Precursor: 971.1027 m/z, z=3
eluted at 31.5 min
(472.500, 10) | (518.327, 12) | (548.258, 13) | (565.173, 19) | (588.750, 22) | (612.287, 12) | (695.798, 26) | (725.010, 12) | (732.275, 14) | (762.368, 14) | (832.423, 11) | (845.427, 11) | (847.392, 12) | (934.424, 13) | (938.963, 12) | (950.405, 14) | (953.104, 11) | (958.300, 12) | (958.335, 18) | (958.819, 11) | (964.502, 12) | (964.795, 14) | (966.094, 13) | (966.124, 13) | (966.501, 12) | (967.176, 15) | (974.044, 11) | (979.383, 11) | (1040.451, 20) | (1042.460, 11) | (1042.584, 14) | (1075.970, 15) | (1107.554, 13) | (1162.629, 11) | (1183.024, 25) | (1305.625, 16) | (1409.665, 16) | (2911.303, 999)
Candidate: ISGEEDRYSHTDLWDFQANVEGSQK [0.90]
PTMs: none
Monoisotopic mass: 2910.3056 Da
Precursor mass error: -6.6 ppm
Intensity explained: 73%
Bond coverage: 6 of 24
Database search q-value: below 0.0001
Source protein: Iron uptake system component EfeO (efeO, Q8XAS6)
Protein's organism: Escherichia coli
Neutral mass: 2910.286 Da
Identified fragments:
(472.500, 10) "?" | (518.327, 12) "?" | (548.258, 13) "y5" | (565.173, 19) "?" | (588.750, 22) "?" | (612.287, 12) "?" | (695.798, 26) "b12^2" | (725.010, 12) "?" | (732.275, 14) "?" | (762.368, 14) "?" | (832.423, 11) "y8" | (845.427, 11) "?" | (847.392, 12) "?" | (934.424, 13) "?" | (938.963, 12) "?" | (950.405, 14) "b8" | (953.104, 11) "?" | (958.300, 12) "?" | (958.335, 18) "?" | (958.819, 11) "?" | (964.502, 12) "?" | (964.795, 14) "?" | (966.094, 13) "?" | (966.124, 13) "?" | (966.501, 12) "?" | (967.176, 15) "?" | (974.044, 11) "?" | (979.383, 11) "?" | (1040.451, 20) "b17^2" | (1042.460, 11) "?" | (1042.584, 14) "?" | (1075.970, 15) "b18^2" | (1107.554, 13) "y10" | (1162.629, 11) "?" | (1183.024, 25) "?" | (1305.625, 16) "?" | (1409.665, 16) "?" | (2911.303, 999) "parent"

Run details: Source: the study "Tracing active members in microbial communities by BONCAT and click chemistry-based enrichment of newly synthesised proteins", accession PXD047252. Species listed for the study: Saccharomyces cerevisiae and Escherichia coli str. K-12 substr. W3110. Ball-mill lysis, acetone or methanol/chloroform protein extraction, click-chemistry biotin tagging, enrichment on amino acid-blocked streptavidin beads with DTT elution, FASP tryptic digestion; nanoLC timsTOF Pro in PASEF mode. Sample details: extract: newly synthesised protein eluate (amino acid-blocked streptavidin beads). The digest was prepared with trypsin. Data acquired on Bruker Daltonics timsTOF series.